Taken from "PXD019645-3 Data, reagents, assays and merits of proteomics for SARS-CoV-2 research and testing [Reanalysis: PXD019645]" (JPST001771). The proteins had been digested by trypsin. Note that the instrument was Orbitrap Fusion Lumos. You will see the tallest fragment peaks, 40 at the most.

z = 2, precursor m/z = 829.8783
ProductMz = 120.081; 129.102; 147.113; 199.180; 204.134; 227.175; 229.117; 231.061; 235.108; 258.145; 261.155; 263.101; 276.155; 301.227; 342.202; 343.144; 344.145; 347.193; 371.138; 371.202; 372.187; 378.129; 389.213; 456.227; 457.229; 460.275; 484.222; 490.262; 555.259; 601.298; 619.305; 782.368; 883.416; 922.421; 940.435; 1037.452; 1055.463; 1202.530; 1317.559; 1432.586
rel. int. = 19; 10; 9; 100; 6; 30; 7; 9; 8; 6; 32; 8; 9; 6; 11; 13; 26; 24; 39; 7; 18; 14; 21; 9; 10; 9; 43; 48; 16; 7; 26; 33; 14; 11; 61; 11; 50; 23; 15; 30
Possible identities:
1. LLDDFDGTYETQGGK, probability 99%
Modifications: none
Monoisotopic mass: 1657.7471 Da
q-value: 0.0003
Neutral mass: 1657.742 Da
Stretches of unproven order: none
Marked peaks: 120.081 -> Imm-F; 129.102 -> y1-H2O; 147.113 -> y1; 199.180 -> a2; 204.134 -> y2; 227.175 -> b2; 229.117 -> internal LD; 231.061 -> internal DD; 235.108 -> internal DF-CO; 261.155 -> y3; 263.101 -> internal DF; 342.202 -> b3; 344.145 -> internal LDD; 371.202 -> y4-H2O; 372.187 -> y4-NH3; 378.129 -> internal DDF; 389.213 -> y4; 457.229 -> b4; 490.262 -> y5; 601.298 -> y6-H2O; 619.305 -> y6; 782.368 -> y7; 883.416 -> y8; 922.421 -> y9-H2O; 940.435 -> y9; 1037.452 -> y10-H2O; 1055.463 -> y10; 1202.530 -> y11; 1317.559 -> y12; 1432.586 -> y13